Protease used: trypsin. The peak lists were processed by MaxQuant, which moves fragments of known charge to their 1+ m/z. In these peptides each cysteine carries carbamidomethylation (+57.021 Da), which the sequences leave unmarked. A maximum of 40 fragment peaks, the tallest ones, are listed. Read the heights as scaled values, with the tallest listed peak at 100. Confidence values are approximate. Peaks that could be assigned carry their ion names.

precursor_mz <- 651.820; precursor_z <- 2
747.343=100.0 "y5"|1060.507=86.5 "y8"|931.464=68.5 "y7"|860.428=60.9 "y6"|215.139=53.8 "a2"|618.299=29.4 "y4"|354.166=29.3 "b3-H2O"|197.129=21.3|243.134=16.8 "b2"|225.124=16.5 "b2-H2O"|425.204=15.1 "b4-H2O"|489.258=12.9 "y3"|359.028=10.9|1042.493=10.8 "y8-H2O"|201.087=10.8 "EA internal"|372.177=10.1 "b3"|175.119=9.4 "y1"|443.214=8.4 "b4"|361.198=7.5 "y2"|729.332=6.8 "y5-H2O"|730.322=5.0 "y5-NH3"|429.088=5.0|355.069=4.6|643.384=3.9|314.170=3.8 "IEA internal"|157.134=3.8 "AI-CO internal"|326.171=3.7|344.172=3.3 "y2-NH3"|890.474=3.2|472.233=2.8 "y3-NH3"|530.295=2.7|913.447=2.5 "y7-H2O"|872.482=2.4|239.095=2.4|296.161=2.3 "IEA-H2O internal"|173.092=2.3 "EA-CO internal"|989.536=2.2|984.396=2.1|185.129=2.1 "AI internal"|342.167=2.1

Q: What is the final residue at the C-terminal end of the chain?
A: R, that is, arginine.

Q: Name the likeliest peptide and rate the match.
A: EIEAIEEQWR (prob. 0.99)

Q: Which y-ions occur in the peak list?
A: y1, y2, y3, y4, y5, y6, y7 and y8.

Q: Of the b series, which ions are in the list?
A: b2, b3 and b4.

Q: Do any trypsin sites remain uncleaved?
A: No, none.

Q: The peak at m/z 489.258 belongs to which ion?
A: The ion y3 gives the peak at m/z 489.258; it corresponds to the last 3 residues (QWR), charge 1+.